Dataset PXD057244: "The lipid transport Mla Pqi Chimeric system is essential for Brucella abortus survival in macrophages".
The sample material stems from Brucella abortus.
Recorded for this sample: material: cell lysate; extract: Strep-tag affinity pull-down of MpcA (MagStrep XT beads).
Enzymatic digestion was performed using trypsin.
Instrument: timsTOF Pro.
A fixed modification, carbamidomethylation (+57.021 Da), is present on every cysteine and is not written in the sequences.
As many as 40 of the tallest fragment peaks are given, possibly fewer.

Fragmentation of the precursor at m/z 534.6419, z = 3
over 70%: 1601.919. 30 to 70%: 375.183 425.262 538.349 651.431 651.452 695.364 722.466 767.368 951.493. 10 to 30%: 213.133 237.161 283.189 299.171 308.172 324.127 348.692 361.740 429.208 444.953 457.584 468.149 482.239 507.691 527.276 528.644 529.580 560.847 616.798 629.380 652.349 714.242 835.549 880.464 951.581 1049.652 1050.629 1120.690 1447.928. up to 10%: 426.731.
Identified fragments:
425.262 y3 +HLR
213.133 y3^2
538.349 y4 +L
651.431 y5 +L
722.466 y6 +A
361.740 y6^2
835.549 y7 +I
1049.652 y9 +VD
1120.690 y10 +A
560.847 y10^2
629.380 y11^2 +H
482.239 b4
652.349 b6 +AV
767.368 b7 +D
880.464 b8 +I
951.493 b9 +A
375.183 b7-18^2
528.644 p-18^3
1601.919 p
308.172 int HAV
Peptide call: TKDHAVDIALLHLR (0.99)
PTMs: none; Bonds covered: 9 of 13; Protein: Acetyltransferase, GNAT family (BruAb1_1881, Q57AZ1); Location: 2-15; Organism: Brucella abortus; Measured neutral mass: 1600.904 Da; Stretches of unproven order: T1-D3, H12-R14